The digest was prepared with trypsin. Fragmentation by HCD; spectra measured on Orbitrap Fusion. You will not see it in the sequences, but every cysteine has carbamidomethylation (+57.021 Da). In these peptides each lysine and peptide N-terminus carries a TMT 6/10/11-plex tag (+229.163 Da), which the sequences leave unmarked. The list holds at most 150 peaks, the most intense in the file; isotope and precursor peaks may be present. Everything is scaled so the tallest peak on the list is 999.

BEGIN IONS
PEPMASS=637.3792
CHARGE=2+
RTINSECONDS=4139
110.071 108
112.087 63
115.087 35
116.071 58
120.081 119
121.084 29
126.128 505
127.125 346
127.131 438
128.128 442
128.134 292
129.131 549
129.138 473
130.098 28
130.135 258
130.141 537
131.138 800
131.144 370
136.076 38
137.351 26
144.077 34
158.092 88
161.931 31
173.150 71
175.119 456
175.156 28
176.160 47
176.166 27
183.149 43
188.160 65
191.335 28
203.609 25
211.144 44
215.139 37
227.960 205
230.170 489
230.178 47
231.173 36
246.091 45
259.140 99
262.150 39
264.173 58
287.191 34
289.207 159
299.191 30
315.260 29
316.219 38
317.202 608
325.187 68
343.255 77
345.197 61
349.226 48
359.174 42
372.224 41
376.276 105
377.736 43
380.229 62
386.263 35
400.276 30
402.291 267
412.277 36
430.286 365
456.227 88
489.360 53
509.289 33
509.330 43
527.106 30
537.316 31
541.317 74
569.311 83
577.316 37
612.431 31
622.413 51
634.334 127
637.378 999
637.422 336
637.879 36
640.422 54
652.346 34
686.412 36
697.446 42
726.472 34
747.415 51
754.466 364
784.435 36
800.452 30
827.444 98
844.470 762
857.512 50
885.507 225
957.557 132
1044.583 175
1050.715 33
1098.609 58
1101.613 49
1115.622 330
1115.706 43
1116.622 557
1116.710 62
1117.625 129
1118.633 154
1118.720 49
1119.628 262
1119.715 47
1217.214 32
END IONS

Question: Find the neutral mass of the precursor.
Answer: It comes to 1272.744 Da, via (m/z − 1.00728) × 2.

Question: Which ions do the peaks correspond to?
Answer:
175.119	y1
577.316	y5
634.334	y6
747.415	y7
844.470	y8
957.557	y9
317.202	b1
430.286	b2
640.422	b4
697.446	b5
754.466	b6
885.507	b7
158.092	y1-NH3
259.140	y2-NH3
372.224	y3-NH3
827.444	y8-NH3
412.277	b2-H2O
509.330	b3-H2O
622.413	b4-H2O
289.207	a1
402.291	a2
612.431	a4
726.472	a6
857.512	a7
637.378	precursor²⁺
183.149	int. IP-CO
211.144	int. IP
215.139	int. LT
246.091	int. GGM
325.187	int. PLGG
359.174	int. LGGM
456.227	int. PLGGM
569.311	int. PLGGML
112.087	imm(R-NH3)
230.170	intact tag
126.128	tag reporter
127.125	tag reporter
127.131	tag reporter
128.128	tag reporter
128.134	tag reporter
129.131	tag reporter
129.138	tag reporter
130.135	tag reporter
130.141	tag reporter
131.138	tag reporter
131.144	tag reporter
231.173	intact tag iso1
637.879	precursor²⁺ iso1

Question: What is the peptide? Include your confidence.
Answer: SIPLGGMLTR
Conf.: 99%
Other possibilities: none in contention

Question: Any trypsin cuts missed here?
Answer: None.

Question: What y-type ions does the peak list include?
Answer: y1, y5, y6, y7, y8 and y9.

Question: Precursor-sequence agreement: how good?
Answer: We calculate m/z 637.3786, so the error is +0.9 ppm.